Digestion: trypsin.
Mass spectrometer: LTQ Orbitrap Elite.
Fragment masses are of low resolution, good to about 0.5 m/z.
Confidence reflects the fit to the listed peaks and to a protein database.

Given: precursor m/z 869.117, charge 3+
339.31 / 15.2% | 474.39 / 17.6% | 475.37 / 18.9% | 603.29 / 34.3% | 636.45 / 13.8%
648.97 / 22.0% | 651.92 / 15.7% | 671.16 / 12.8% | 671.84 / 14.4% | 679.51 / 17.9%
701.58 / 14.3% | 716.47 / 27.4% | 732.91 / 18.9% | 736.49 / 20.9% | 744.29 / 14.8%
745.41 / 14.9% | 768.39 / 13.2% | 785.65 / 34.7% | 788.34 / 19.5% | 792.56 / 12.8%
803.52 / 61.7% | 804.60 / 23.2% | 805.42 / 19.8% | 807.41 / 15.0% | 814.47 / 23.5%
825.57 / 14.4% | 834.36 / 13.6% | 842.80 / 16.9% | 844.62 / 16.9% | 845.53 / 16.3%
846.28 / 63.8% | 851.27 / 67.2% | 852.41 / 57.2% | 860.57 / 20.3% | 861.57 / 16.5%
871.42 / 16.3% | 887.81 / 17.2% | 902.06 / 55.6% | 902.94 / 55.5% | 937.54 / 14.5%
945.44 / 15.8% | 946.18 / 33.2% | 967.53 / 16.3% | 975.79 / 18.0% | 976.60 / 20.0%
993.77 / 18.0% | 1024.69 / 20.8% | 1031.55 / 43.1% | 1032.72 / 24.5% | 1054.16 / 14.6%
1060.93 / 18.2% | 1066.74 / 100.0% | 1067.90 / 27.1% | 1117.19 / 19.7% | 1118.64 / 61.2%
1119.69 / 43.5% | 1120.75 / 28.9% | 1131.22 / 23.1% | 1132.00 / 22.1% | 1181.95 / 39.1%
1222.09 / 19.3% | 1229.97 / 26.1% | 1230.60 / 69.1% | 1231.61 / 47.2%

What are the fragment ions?
b21++	1066.74
b24++	1230.60
y7	803.52
y10	1118.64
b18++	902.06
y10 13C	1119.69
y9	1031.55
y5	603.29
y6	716.47
y9 13C	1032.72
y7 13C	804.60
b22++	1131.22
y19++	993.77
y4	474.39
b19++	945.44

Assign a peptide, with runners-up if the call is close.
AYVDNGNKLAAEAGLSDLSLEEVVK
Match confidence: 99%

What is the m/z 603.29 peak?
The peak at m/z 603.29 belongs to y5, i.e. the last 5 residues (EEVVK), charge 1+.

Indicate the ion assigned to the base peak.
m/z: 1066.74 | Ion: b21++ | Description: the first 21 residues (AYVDNGNKLAAEAGLSDLSLE), charge 2+